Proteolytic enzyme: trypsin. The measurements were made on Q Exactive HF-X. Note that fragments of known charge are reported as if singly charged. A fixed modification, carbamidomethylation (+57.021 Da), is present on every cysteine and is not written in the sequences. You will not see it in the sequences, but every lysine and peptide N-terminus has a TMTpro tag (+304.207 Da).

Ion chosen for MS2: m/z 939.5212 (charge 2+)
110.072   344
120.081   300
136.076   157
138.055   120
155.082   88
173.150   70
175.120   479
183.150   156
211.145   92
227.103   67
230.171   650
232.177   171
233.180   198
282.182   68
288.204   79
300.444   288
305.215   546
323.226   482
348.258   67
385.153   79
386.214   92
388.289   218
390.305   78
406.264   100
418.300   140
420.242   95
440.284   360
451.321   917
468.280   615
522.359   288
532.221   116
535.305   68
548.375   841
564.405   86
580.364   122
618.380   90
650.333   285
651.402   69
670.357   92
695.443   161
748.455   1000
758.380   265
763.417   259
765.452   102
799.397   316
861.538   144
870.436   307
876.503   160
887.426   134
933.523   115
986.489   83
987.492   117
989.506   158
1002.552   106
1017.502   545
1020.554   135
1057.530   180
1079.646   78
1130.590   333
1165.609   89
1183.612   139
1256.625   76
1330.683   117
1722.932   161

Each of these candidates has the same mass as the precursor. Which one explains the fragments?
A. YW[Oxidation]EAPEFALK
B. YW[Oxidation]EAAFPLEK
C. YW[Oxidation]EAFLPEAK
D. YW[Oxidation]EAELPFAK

C, YW[Oxidation]EAFLPEAK.

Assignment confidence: 90%
Identified fragments: imm. F 120.08 | imm. Y 136.08 | whole tag 305.22 | a1 440.28 | y1 451.32 | b1 468.28 | y2 522.36 | y3 651.40 | b2 670.36 | y4 748.46 | b3 799.40 | y5 861.54 | b4 870.44 | a5 989.51 | b5 1017.50 | y7 1079.65 | b6 1130.59